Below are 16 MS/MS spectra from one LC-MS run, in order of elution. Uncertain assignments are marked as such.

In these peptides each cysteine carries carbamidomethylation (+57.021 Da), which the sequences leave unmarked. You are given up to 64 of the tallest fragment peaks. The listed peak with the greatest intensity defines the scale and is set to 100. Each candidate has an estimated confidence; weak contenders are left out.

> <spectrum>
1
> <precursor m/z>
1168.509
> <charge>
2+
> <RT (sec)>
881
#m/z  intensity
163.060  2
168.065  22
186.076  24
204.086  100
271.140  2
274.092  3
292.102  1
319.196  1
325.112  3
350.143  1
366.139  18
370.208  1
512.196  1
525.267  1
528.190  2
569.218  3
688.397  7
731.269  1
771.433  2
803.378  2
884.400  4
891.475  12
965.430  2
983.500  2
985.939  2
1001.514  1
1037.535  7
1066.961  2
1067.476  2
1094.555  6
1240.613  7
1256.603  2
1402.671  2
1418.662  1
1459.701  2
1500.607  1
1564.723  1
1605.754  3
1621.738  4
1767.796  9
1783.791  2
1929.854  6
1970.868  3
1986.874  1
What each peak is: y3 +TAK = 319.196 | b3 +VGN = 271.140 | b4 +V = 370.208 | b6-NH3 = 525.267 | oxonium HexNAc-2H2O = 168.065 | oxonium HexNAc-H2O = 186.076 | oxonium HexNAc = 204.086 | oxonium HexHexNAc = 366.139 | oxonium HexHexNAcFuc = 512.196 | oxonium Hex2HexNAc = 528.190 | Y0 = 688.397 | Y1 = 891.475 | Y1+Fuc = 1037.535 | Y2 = 1094.555 | Y2+Fuc = 1240.613 | Y3 = 1256.603 | Y4 = 1418.662
Sequences that fit: {"VGNVTAK plus an N-glycan near 1648 Da; its composition is open": "very likely, 90%"}
Observed mass: 2335.003 Da

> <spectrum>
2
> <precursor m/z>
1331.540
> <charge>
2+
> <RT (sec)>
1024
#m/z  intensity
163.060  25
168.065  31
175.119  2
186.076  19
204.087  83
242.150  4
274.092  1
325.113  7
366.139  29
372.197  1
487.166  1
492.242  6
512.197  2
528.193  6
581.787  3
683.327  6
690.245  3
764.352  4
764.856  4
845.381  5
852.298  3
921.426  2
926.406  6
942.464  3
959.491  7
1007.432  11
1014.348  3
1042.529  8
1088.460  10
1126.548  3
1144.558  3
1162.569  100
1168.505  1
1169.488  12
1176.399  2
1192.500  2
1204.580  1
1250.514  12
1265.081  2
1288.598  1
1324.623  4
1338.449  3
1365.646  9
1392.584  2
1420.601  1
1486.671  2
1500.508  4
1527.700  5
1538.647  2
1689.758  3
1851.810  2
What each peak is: y1 +R = 175.119 | b2 +LQ = 242.150 | oxonium HexNAc-2H2O = 168.065 | oxonium HexNAc-H2O = 186.076 | oxonium HexNAc = 204.087 | oxonium HexHexNAc = 366.139 | oxonium Hex2HexNAc = 528.193 | Y1++ = 581.787 | Y2++ = 683.327 | Y3++ = 764.352 | Y4++ = 845.381 | Y5++ = 926.406 | Y0 = 959.491 | Y1 = 1162.569 | Y2 = 1365.646 | Y3 = 1527.700 | Y4 = 1689.758 | Y5 = 1851.810 | Y3++ isotope = 764.856
Sequences that fit: {"LQLSNDNR plus an N-glycan near 1703 Da; its composition is open": "very likely, 90%"}
Observed mass: 2661.065 Da

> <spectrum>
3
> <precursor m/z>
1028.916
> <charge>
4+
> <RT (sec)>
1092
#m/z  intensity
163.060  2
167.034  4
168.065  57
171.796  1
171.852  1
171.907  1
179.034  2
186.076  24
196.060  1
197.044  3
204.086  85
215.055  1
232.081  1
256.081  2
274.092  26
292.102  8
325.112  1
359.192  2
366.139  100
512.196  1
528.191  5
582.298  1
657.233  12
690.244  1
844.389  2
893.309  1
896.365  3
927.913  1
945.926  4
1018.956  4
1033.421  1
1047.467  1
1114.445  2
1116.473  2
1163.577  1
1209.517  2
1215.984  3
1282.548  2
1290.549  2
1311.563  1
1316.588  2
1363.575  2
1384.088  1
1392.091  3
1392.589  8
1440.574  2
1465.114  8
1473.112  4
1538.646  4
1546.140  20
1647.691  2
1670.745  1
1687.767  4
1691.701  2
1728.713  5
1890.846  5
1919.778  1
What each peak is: y3 +PDK = 359.192 | y10 = 1116.473 | y12 +SI = 1316.588 | b13-H2O = 1311.563 | oxonium HexNAc-2H2O = 168.065 | oxonium HexNAc-H2O = 186.076 | oxonium HexNAc = 204.086 | oxonium NeuAc-H2O = 274.092 | oxonium NeuAc = 292.102 | oxonium HexHexNAc = 366.139 | oxonium HexHexNAcFuc = 512.196 | oxonium Hex2HexNAc = 528.191 | oxonium HexHexNAcNeuAc = 657.233 | Y0++ = 844.389 | Y1++ = 945.926 | Y1+Fuc++ = 1018.956 | Y2++ = 1047.467 | Y4++ = 1209.517 | Y5++ = 1290.549 | Y0 = 1687.767 | Y1 = 1890.846
Sequences that fit: {"NASVSISHNSCTAPDK plus an N-glycan of composition HexNAc5Hex6Fuc1NeuAc1 (+2424.867 Da), site not determined": "very likely, 90%"}
Observed mass: 4111.635 Da

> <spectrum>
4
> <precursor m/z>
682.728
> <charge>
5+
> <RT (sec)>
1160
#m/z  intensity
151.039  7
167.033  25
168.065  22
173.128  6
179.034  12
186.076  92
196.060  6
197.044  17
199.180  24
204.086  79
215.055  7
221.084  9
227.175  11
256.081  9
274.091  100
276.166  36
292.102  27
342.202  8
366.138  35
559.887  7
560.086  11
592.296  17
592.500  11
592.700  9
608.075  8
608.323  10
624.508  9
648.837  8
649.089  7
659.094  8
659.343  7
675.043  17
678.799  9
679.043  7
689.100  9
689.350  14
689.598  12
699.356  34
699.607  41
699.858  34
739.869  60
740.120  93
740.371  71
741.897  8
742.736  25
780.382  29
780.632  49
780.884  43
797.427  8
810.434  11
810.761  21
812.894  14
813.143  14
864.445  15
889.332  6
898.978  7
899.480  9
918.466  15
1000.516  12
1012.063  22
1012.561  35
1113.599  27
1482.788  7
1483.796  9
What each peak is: no ion series assigned
Sequences that fit: unidentified
Observed mass: 3408.604 Da

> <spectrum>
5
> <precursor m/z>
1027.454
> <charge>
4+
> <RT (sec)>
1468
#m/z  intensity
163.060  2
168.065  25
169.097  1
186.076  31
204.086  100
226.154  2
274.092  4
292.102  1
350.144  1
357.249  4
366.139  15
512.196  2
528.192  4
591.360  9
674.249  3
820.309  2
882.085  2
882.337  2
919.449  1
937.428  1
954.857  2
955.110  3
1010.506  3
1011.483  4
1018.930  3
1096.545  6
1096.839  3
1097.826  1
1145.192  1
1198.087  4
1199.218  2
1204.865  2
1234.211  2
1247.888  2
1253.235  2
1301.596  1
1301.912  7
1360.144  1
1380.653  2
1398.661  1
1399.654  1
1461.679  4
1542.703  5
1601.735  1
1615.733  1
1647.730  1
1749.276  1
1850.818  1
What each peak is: no ion series assigned
Sequences that fit: not identified
Observed mass: 4105.787 Da

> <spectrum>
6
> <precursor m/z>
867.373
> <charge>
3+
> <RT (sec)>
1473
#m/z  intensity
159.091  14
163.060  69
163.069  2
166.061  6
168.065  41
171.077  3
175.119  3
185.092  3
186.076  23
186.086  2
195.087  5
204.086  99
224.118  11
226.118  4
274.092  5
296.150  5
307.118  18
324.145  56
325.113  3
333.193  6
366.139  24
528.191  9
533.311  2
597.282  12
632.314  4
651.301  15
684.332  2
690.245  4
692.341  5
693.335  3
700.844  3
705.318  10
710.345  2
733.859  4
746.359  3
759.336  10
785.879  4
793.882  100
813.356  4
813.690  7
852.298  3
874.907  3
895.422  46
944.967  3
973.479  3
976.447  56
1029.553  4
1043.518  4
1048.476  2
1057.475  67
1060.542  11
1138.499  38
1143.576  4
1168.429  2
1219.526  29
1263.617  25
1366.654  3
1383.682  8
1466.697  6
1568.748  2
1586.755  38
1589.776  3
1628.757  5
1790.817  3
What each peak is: y2 +WK = 333.193 | y4 +SI = 533.311 | y9 = 1060.542 | b2 +WH = 324.145 | y9-NH3 = 1043.518 | a2 = 296.150 | oxonium HexNAc-2H2O = 168.065 | oxonium HexNAc-H2O = 186.076 | oxonium HexNAc = 204.086 | oxonium HexHexNAc = 366.139 | oxonium Hex2HexNAc = 528.191 | Y2+++ = 597.282 | Y3+++ = 651.301 | Y0++ = 692.341 | Y4+++ = 705.318 | Y5+++ = 759.336 | Y1++ = 793.882 | Y2++ = 895.422 | Y3++ = 976.447 | Y4++ = 1057.475 | Y5++ = 1138.499 | Y0 = 1383.682 | Y1 = 1586.755 | internal PQ = 226.118 | W immonium = 159.091
Sequences that fit: {"WHPQNSTSIWK, glycosylated (about 1216 Da of glycan, composition uncertain)": "very likely, 90%"}
Observed mass: 2599.097 Da

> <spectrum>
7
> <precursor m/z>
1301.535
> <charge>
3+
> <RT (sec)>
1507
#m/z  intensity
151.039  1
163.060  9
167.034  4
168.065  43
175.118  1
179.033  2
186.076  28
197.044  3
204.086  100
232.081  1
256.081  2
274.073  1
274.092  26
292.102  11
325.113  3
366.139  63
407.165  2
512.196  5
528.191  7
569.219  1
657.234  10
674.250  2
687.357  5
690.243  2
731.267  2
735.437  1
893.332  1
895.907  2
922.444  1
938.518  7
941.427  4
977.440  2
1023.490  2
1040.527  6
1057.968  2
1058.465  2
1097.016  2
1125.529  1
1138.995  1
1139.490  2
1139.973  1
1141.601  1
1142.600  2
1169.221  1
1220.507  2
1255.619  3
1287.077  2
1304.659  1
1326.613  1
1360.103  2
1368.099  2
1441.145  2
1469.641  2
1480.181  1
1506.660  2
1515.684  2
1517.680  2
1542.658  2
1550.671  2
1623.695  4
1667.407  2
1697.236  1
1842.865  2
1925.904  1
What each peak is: y1 +R = 175.118 | y7 = 687.357 | y12 = 1040.527 | y15 +SGA = 1255.619 | y12-NH3 = 1023.490 | b14-NH3 = 1139.490 | oxonium HexNAc-2H2O = 168.065 | oxonium HexNAc-H2O = 186.076 | oxonium HexNAc = 204.086 | oxonium NeuAc-H2O = 274.092 | oxonium NeuAc = 292.102 | oxonium HexHexNAc = 366.139 | oxonium HexHexNAcFuc = 512.196 | oxonium Hex2HexNAc = 528.191 | oxonium HexHexNAcNeuAc = 657.234 | Y4++ = 1287.077 | Y5++ = 1368.099 | Y0 = 1842.865
Sequences that fit: {"N(HexNAc4Hex5Fuc1NeuAc1)ATSVDSGAPGGAAPGGPGFR": "very likely, 90%"}
Modifications: an N-glycan of composition HexNAc4Hex5Fuc1NeuAc1 on N1; Elemental formula: C156H248N30O85; Observed mass: 3901.583 Da; Order not fixed by the main ion series: N1-D6, S7-A9, P10-A14, P15-F20

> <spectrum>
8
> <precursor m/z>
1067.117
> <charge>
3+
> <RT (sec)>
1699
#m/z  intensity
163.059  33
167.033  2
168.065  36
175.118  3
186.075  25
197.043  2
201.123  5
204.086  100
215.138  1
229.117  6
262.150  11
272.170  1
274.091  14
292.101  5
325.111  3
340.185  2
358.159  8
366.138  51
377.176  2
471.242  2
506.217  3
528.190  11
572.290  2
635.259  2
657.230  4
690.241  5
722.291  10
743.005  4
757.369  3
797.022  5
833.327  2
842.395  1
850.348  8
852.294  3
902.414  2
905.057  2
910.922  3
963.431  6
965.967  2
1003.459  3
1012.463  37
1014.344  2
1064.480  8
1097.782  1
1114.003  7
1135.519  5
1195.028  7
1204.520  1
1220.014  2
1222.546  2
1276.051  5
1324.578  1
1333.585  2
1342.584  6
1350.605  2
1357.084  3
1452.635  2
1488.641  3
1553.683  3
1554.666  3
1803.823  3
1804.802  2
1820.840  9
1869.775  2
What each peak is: y1 +R = 175.118 | y2 +S = 262.150 | y3 +D = 377.176 | y4 +E = 506.217 | y5 +E = 635.259 | y6 +S = 722.291 | y7 +Q = 850.348 | y8 +L = 963.431 | y9 +T = 1064.480 | y10 +A = 1135.519 | y12 +TN = 1350.605 | b2 +DL = 229.117 | b3 +E = 358.159 | b4 +I = 471.242 | b5 +T = 572.290 | b7 +NA = 757.369 | y7-NH3 = 833.327 | y12-NH3 = 1333.585 | a2 = 201.123 | oxonium HexNAc-2H2O = 168.065 | oxonium HexNAc-H2O = 186.075 | oxonium HexNAc = 204.086 | oxonium HexHexNAc = 366.138 | oxonium Hex2HexNAc = 528.190 | Y2+++ = 743.005 | Y3+++ = 797.022 | Y5+++ = 905.057 | Y0++ = 910.922 | Y1++ = 1012.463 | Y2++ = 1114.003 | Y3++ = 1195.028 | Y4++ = 1276.051 | Y5++ = 1357.084 | Y0 = 1820.840 | internal IT = 215.138
Sequences that fit: {"DLEITNATLQSEEDSR carrying about 1378 Da of N-glycan of unsettled composition": "very likely, 90%"}
Observed mass: 3198.329 Da

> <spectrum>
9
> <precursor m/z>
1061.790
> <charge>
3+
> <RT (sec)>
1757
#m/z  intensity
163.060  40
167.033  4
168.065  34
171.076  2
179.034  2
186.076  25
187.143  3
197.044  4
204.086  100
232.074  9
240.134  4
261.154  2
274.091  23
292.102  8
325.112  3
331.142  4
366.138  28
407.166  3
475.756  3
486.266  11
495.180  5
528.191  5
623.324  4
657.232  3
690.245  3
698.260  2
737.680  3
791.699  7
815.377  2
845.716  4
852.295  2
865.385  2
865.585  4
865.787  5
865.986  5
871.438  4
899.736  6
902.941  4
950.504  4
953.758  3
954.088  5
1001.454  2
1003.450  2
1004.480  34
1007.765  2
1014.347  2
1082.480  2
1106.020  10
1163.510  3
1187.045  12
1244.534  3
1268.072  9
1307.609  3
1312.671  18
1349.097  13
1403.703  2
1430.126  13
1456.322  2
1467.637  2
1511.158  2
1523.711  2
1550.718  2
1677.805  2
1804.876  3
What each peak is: y2 +NK = 261.154 | y4 +PQ = 486.266 | y5 +H = 623.324 | y7 +TF = 871.438 | y12 = 1403.703 | b2 +AC = 232.074 | b3 +V = 331.142 | oxonium HexNAc-2H2O = 168.065 | oxonium HexNAc-H2O = 186.076 | oxonium HexNAc = 204.086 | oxonium HexHexNAc = 366.138 | oxonium Hex2HexNAc = 528.191 | Y2+++ = 737.680 | Y3+++ = 791.699 | Y4+++ = 845.716 | Y5+++ = 899.736 | Y0++ = 902.941 | Y1++ = 1004.480 | Y2++ = 1106.020 | Y3++ = 1187.045 | Y4++ = 1268.072 | Y5++ = 1349.097 | Y0 = 1804.876
Sequences that fit: {"ACVAGFTNITFHPQNK with an N-glycan of about 1378 Da, composition not settled": "very likely, 90%"}
Observed mass: 3182.348 Da

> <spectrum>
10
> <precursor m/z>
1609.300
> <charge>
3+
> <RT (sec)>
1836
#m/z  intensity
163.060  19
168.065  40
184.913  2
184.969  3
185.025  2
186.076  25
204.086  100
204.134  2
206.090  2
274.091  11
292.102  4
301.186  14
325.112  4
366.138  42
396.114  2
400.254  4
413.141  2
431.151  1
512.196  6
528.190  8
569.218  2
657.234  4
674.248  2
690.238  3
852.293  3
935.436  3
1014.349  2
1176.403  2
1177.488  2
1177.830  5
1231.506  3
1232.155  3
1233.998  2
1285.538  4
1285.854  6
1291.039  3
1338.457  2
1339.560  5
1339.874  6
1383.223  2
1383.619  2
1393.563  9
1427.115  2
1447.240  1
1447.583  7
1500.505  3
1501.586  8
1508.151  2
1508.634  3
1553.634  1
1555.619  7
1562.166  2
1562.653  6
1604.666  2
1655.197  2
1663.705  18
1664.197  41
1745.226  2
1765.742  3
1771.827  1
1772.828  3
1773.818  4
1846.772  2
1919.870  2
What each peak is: no ion series assigned
Sequences that fit: no reliable match
Observed mass: 4824.878 Da

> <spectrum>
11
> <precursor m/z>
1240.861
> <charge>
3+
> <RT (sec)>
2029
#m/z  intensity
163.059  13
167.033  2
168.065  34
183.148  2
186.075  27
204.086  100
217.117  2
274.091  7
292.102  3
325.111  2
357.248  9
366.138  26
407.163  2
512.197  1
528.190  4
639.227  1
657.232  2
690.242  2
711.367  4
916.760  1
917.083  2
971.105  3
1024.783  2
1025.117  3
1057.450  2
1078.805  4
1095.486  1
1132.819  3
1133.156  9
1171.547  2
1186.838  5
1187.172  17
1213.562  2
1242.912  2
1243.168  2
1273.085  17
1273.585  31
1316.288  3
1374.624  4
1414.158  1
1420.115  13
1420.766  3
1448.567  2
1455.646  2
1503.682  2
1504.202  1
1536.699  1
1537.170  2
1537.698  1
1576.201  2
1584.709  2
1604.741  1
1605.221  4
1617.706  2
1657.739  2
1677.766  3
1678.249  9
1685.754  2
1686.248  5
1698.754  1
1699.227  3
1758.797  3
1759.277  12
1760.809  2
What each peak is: no ion series assigned
Sequences that fit: no reliable match
Observed mass: 3719.561 Da

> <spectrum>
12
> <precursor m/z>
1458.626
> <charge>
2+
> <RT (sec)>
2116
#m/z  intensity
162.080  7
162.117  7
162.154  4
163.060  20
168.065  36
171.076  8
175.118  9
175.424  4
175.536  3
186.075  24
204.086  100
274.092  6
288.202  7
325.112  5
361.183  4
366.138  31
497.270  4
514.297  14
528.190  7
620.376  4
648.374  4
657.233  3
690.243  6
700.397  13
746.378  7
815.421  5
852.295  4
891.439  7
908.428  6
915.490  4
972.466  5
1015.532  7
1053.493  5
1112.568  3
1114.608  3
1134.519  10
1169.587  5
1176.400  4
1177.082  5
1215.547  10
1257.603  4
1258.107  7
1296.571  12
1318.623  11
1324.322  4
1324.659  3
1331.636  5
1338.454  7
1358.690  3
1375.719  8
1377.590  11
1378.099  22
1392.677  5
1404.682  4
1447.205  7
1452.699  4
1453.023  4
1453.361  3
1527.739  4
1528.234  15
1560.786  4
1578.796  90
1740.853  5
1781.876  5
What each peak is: y1 +R = 175.118 | y2 +L = 288.202 | y4 +PE = 514.297 | y6 +SV = 700.397 | y7 +D = 815.421 | y9 +SL = 1015.532 | y10 +V = 1114.608 | b3 +FNV = 361.183 | y4-NH3 = 497.270 | oxonium HexNAc-2H2O = 168.065 | oxonium HexNAc-H2O = 186.075 | oxonium HexNAc = 204.086 | oxonium HexHexNAc = 366.138 | oxonium Hex2HexNAc = 528.190 | Y2++ = 891.439 | Y3++ = 972.466 | Y4++ = 1053.493 | Y5++ = 1134.519 | Y0 = 1375.719 | Y1 = 1578.796 | Y2 = 1781.876
Sequences that fit: {"FNVSLDSVPELR carrying about 1541 Da of N-glycan of unsettled composition": "very likely, 90%"}
Observed mass: 2915.237 Da

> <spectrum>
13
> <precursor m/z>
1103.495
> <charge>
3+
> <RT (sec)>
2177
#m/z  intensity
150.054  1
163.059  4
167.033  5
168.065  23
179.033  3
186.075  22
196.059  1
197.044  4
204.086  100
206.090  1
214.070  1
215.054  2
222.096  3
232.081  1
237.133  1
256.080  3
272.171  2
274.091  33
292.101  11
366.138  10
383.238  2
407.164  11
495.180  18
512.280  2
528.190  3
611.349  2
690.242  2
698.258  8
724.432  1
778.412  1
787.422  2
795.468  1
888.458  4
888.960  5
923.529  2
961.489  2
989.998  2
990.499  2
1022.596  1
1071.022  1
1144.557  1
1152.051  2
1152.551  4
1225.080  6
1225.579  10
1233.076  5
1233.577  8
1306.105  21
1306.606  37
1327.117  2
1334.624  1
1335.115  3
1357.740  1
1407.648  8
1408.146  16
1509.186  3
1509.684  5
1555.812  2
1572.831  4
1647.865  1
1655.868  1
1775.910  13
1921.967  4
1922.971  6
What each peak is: y3 +HVK = 383.238 | y4 +E = 512.280 | y5 +V = 611.349 | y6 +L = 724.432 | y7 +A = 795.468 | y8 +Q = 923.529 | y9 +V = 1022.596 | y12 +STF = 1357.740 | oxonium HexNAc-2H2O = 168.065 | oxonium HexNAc-H2O = 186.075 | oxonium HexNAc = 204.086 | oxonium NeuAc-H2O = 274.091 | oxonium NeuAc = 292.101 | oxonium HexHexNAc = 366.138 | oxonium Hex2HexNAc = 528.190 | Y1++ = 888.458 | Y1+Fuc++ = 961.489 | Y2++ = 989.998 | Y3++ = 1071.022 | Y4++ = 1152.051 | Y5++ = 1233.076 | Y0 = 1572.831 | Y1 = 1775.910 | Y1+Fuc = 1921.967 | internal HV = 237.133 | Y1++ isotope = 888.960 | Y2++ isotope = 990.499 | Y4++ isotope = 1152.551 | Y5++ isotope = 1233.577 | Y1+Fuc isotope = 1922.971
Sequences that fit: {"TN(HexNAc4Hex3Fuc1NeuAc1)STFVQALVEHVK": "very likely, 90%"}
Modifications: an N-glycan of composition HexNAc4Hex3Fuc1NeuAc1 on N2; Elemental formula: C137H222N24O69; Observed mass: 3307.463 Da; Order not fixed by the main ion series: T1-N2, S3-F5, H12-K14

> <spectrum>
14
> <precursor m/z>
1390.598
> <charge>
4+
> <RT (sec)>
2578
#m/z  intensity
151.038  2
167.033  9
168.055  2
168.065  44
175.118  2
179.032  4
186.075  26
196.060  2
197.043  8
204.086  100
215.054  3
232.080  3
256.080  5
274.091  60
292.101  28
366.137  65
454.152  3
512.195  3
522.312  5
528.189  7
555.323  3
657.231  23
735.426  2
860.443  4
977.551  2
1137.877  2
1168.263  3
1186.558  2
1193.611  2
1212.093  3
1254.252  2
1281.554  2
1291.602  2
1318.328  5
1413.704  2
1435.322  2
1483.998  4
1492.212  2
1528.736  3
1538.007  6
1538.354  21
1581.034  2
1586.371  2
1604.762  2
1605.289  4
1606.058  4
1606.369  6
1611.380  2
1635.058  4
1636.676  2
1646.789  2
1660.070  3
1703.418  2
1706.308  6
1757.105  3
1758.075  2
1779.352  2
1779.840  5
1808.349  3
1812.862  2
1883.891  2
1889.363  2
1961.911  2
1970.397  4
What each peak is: y1 +R = 175.118 | y4 +PHL = 522.312 | y6 +NV = 735.426 | y8 +LE = 977.551 | y12 = 1413.704 | y13 +D = 1528.736 | y15 +FH = 1812.862 | y16 +A = 1883.891 | y22++ = 1291.602 | oxonium HexNAc-2H2O = 168.065 | oxonium HexNAc-H2O = 186.075 | oxonium HexNAc = 204.086 | oxonium NeuAc-H2O = 274.091 | oxonium NeuAc = 292.101 | oxonium HexHexNAc = 366.137 | oxonium HexHexNAcFuc = 512.195 | oxonium Hex2HexNAc = 528.189 | oxonium HexHexNAcNeuAc = 657.231 | Y1+++ = 1137.877 | Y1+Fuc+++ = 1186.558 | Y2+Fuc+++ = 1254.252 | Y0++ = 1604.762 | Y1++ = 1706.308 | Y1+Fuc++ = 1779.352 | Y1+Fuc++ isotope = 1779.840
Sequences that fit: {"IN(HexNAc4Hex5Fuc1NeuAc2)GTQICPNDLVAFHDFSSDLENVPHLR": "very likely, 90%"}
Modifications: an N-glycan of composition HexNAc4Hex5Fuc1NeuAc2 on N2; Elemental formula: C230H360N46O110S; Observed mass: 5558.363 Da; Order not fixed by the main ion series: I1-I6, C7-V12, F14-H15, F17-D20, L21-E22, N23-V24, P25-L27

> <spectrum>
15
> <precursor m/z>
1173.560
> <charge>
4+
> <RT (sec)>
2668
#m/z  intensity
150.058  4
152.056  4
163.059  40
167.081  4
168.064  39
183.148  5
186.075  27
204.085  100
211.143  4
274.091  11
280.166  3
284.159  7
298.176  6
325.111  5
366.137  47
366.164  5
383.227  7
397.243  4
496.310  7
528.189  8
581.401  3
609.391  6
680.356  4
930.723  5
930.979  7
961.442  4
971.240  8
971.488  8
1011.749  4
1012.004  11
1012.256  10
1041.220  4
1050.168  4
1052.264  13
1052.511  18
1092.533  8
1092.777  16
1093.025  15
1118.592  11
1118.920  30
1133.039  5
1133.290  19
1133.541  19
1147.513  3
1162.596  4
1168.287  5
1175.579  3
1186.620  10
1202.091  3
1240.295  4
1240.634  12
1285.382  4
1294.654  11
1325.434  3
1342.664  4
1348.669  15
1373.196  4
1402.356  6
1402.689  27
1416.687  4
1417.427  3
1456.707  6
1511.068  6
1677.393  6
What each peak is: y6 = 680.356 | b2 +LP = 211.143 | b3 +S = 298.176 | b4 +V = 397.243 | b5 +V = 496.310 | b6 +I = 609.391 | b3-H2O = 280.166 | a2 = 183.148 | a6 = 581.401 | oxonium HexNAc-2H2O = 168.064 | oxonium HexNAc-H2O = 186.075 | oxonium HexNAc = 204.085 | oxonium HexHexNAc = 366.137 | oxonium Hex2HexNAc = 528.189 | Y1+++ = 1118.592 | Y3+++ = 1240.295 | Y1++ = 1677.393 | internal PSV = 284.159 | internal PSVV = 383.227 | Y1+++ isotope = 1118.920 | Y3+++ isotope = 1240.634
Sequences that fit: {"LPSVVIPLHYDLFVHPNLTSLDFVASEK with an N-glycan of about 1541 Da, composition not settled": "very likely, 90%"}
Observed mass: 4690.211 Da

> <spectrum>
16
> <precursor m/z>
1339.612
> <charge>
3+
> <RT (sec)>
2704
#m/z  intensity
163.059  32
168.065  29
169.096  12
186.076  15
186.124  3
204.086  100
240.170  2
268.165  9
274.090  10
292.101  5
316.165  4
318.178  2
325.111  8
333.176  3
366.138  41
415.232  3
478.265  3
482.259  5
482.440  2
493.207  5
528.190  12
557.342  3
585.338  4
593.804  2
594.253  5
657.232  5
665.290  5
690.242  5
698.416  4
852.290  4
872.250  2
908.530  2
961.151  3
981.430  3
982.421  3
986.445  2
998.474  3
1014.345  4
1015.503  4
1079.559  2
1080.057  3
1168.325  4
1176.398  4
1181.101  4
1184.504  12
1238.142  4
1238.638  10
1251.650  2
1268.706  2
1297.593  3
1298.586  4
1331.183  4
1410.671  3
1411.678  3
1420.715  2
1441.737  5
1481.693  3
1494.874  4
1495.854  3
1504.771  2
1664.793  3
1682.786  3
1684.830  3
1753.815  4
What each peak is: y3 +GEK = 333.176 | y4 +C = 493.207 | y5 +T = 594.253 | y6 +A = 665.290 | y9 +TTN = 981.430 | y21++ = 1079.559 | b3 +GLF = 318.178 | b4 +P = 415.232 | b6 +AV = 585.338 | b7 +L = 698.416 | b13 = 1268.706 | b15 +LI = 1494.874 | b9-NH3 = 908.530 | a6 = 557.342 | oxonium HexNAc-2H2O = 168.065 | oxonium HexNAc-H2O = 186.076 | oxonium HexNAc = 204.086 | oxonium HexHexNAc = 366.138 | oxonium Hex2HexNAc = 528.190 | Y2+++ = 961.151 | Y0++ = 1238.142 | internal PA = 169.096 | internal PAV = 268.165 | internal FPA = 316.165 | y21++ isotope = 1080.057 | Y0++ isotope = 1238.638
Sequences that fit: {"GLFPAVLNLASNALITTNATCGEK carrying about 1541 Da of N-glycan of unsettled composition, taking the precursor as the M+1 isotope peak": "very likely, 90%"}
Observed mass: 4015.814 Da

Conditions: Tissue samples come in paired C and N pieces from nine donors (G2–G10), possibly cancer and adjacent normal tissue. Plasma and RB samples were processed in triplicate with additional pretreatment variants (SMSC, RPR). Enzyme used for proteolysis: trypsin. The spectra were recorded with HCD fragmentation.